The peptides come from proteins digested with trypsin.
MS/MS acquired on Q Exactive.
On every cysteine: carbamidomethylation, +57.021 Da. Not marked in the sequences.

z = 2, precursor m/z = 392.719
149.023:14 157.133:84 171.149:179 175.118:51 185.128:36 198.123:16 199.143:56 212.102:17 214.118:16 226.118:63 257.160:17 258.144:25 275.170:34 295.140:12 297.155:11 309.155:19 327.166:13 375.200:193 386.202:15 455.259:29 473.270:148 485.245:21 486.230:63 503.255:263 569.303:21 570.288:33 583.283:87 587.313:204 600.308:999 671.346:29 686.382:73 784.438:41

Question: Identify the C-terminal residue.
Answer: Arginine, R.

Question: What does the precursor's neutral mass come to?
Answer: Applying (m/z − 1.00728) × 2 yields 783.423 Da.

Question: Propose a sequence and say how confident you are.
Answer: LAPQAER, probability 99%

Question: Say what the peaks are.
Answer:
  175.118 y1
  375.200 y3
  503.255 y4
  600.308 y5
  671.346 y6
  185.128 b2
  485.245 y4-H2O
  486.230 y4-NH3
  583.283 y5-NH3
  157.133 a2
  198.123 internal PQ-CO
  226.118 internal PQ
  297.155 internal APQ

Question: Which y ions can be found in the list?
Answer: y1, y3, y4, y5 and y6.

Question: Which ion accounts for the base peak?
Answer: For m/z 600.308, the assignment is y5: the last 5 residues (PQAER), charge 1+.

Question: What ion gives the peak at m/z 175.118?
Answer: The peak at m/z 175.118 is assigned to y1, which represents the last residue (R), charge 1+.